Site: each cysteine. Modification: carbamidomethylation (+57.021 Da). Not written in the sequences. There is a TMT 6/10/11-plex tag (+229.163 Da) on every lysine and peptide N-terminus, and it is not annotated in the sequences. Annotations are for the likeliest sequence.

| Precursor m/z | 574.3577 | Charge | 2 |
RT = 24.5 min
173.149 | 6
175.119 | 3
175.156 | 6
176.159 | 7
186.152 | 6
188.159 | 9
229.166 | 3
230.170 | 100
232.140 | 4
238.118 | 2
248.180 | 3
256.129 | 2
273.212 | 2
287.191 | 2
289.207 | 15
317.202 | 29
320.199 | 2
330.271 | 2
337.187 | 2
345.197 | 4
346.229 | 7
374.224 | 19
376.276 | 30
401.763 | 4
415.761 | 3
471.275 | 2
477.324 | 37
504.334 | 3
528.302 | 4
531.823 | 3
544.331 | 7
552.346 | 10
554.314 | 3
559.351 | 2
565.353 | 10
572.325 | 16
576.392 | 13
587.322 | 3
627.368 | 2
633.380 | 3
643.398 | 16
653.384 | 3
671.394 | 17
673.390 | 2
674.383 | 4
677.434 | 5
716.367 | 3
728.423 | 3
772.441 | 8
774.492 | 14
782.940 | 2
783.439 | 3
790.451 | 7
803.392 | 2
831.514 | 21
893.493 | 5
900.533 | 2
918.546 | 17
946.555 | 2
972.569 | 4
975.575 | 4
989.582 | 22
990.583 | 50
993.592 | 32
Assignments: 230.170 is tag ion, 477.324 is y2, 376.276 is y1, 317.202 is b1, 831.514 is y6, 374.224 is b2, 671.394 is b5, 572.325 is b4, 643.398 is a5, 289.207 is a1, 774.492 is y5, 576.392 is y3, 565.353 is parent-H2O(2+), 772.441 is b6, 346.229 is a2, 544.331 is a4, 677.434 is y4, 653.384 is b5-H2O, 554.314 is b4-H2O, 256.129 is int(GPT), 238.118 is int(GPT-H2O), 471.275 is b3
Match: SGPTVTK
Certainty: 99%
Calculated mass: 1146.7014 Da | Mass error: -0.5 ppm | Intensity explained: 59% | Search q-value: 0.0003 | Observed mass: 1146.701 Da | Stretches of unproven order: none

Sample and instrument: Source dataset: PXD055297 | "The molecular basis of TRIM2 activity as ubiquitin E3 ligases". Species in the dataset: Homo sapiens and Mus musculus. Experimental condition: method: TMT isobaric labelling, high pH reversed-phase fractionation, nanoLC-MS/MS DDA; fraction: fraction 11. Cleavage enzyme: trypsin. Note that fragmentation was by HCD.